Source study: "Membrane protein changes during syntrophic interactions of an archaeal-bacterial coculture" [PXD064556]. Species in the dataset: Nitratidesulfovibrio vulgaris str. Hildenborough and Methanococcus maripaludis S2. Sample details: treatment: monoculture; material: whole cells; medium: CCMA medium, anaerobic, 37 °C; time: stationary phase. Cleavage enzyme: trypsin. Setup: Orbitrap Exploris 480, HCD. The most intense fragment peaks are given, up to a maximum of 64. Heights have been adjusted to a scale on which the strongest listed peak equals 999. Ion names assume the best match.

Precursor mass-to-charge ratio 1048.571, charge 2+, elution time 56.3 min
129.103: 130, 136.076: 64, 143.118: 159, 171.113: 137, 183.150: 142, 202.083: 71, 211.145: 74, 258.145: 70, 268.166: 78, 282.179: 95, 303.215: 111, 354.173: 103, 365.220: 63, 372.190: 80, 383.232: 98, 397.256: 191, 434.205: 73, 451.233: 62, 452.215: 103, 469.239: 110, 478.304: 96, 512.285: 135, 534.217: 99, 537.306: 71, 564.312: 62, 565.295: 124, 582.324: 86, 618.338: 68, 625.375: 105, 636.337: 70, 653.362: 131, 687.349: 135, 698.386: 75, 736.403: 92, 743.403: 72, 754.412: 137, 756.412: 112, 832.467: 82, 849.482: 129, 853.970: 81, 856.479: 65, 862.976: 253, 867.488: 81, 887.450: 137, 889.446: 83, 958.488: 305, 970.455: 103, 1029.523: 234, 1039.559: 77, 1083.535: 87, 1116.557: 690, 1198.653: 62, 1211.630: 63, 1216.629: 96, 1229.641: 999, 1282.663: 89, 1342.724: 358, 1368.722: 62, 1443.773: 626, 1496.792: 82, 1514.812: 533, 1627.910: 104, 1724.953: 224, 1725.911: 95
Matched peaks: 129.103 = y1-H2O | 143.118 = a2 | 171.113 = b2 | 183.150 = internal-PI-CO | 202.083 = internal-SN | 211.145 = internal-PI | 258.145 = b3 | 282.179 = internal-PIA | 372.190 = b4 | 383.232 = internal-PIAT | 397.256 = y3 | 451.233 = b5-H2O | 452.215 = b5-NH3 | 469.239 = b5 | 512.285 = y4 | 564.312 = b6-H2O | 565.295 = b6-NH3 | 582.324 = b6 | 625.375 = y5 | 636.337 = b7-NH3 | 653.362 = b7 | 736.403 = b8-H2O | 754.412 = b8 | 756.412 = y6 | 849.482 = b9-H2O | 853.970 = y16-H2O 2+ | 862.976 = y16 2+ | 867.488 = b9 | 887.450 = y7 | 958.488 = y8 | 1029.523 = y9 | 1039.559 = prec-H2O 2+ | 1116.557 = y10 | 1211.630 = y11-H2O | 1229.641 = y11 | 1342.724 = y12 | 1443.773 = y13 | 1496.792 = y14-H2O | 1514.812 = y14 | 1627.910 = y15 | 1724.953 = y16
Best hit: GISNPIATILSAAMMLDHLK
Estimated probability: 0.99
Runners-up: none found
Chemical formula: C92H158N24O27S2
Calculated monoisotopic mass: 2095.1170 Da
Explained intensity: 80%
Source protein: 2-oxosuberate synthase, last step (aksF, Q6LYV7)
Position in protein: 272-291
Protein's organism: Methanococcus maripaludis
Residues whose order the peaks leave open: G1-I2, H18-K20